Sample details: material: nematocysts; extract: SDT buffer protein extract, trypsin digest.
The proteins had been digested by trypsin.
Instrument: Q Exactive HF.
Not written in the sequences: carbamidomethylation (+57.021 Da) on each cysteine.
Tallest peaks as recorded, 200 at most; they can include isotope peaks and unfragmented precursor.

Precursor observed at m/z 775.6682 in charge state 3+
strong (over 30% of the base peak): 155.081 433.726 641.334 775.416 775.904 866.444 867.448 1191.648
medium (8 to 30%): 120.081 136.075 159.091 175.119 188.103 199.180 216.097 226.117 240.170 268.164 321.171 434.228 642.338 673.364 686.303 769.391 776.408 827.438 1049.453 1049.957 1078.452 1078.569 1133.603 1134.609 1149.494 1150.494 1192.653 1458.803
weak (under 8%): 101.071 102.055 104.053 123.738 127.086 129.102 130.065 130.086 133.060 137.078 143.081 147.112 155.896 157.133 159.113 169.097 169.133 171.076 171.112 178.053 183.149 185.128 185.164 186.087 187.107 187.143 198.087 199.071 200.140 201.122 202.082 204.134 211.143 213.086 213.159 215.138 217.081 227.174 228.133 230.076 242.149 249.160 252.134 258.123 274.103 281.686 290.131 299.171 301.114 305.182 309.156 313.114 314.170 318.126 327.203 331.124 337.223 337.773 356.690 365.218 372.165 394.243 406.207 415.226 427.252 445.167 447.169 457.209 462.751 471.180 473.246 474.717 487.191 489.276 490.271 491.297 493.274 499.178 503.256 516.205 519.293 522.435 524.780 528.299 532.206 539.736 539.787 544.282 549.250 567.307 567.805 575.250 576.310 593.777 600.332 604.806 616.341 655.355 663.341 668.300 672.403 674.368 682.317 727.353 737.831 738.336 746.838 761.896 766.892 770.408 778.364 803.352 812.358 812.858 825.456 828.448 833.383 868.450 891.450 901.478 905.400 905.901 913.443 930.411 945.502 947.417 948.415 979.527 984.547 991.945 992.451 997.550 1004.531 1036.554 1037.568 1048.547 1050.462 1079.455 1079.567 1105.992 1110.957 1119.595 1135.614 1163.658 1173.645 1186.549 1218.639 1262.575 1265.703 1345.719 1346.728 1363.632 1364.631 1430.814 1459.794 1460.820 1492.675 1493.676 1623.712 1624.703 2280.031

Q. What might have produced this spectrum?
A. NTDNAWMETLAMNFHDETGK 99%

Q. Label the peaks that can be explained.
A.
m/z 1149.494: y10
m/z 216.097: b2
m/z 1078.452: y9
m/z 120.081: imm(F)
m/z 159.091: imm(W)
m/z 686.303: y6
m/z 188.103: a2
m/z 1150.494: y10+i
m/z 947.417: y8
m/z 1623.712: y14
m/z 147.112: y1
m/z 129.102: y1-H2O
m/z 1363.632: y12
m/z 1364.631: y12+i
m/z 905.400: y15^2
m/z 516.205: b5
m/z 812.358: y14^2
m/z 1492.675: y13
m/z 575.250: y10^2
m/z 948.415: y8+i
m/z 905.901: y15^2+i
m/z 1079.455: y9+i
m/z 301.114: int. DNA
m/z 1262.575: y11
m/z 305.182: y3
m/z 682.317: y12^2
m/z 199.071: b2-NH3
m/z 812.858: y14^2+i
m/z 104.053: imm(M)
m/z 499.178: b5-NH3
m/z 331.124: b3
m/z 746.838: y13^2
m/z 1624.703: y14+i
m/z 102.055: imm(E)
m/z 1493.676: y13+i
m/z 737.831: y13-H2O^2
m/z 549.250: y5
m/z 833.383: y7
m/z 313.114: b3-H2O
m/z 204.134: y2
m/z 539.736: y9^2
m/z 738.336: y13-H2O^2+i
m/z 447.169: int. WME
m/z 187.107: y2-NH3
m/z 803.352: y14-H2O^2
m/z 487.191: int. DNAW
m/z 372.165: int. NAW
m/z 130.086: y1-NH3
m/z 445.167: b4
m/z 668.300: y6-H2O
m/z 198.087: b2-H2O
Another precursor seems to contribute: GPPGPPGLPGPPGLPGLPGAPAGPSGR (3+, m/z 775.42): b2 155.081, y1 175.119, b3 252.134, b4 309.156, b5 406.207, y5 473.246, b6 503.256, y6 544.282, y7 641.334, b8 673.364, y9 769.391, b10 827.438, y10 866.444, y11 979.527, y12 1036.554, b13 1078.569, y13 1133.603, b14 1191.648, b16 1345.719, b17 1458.803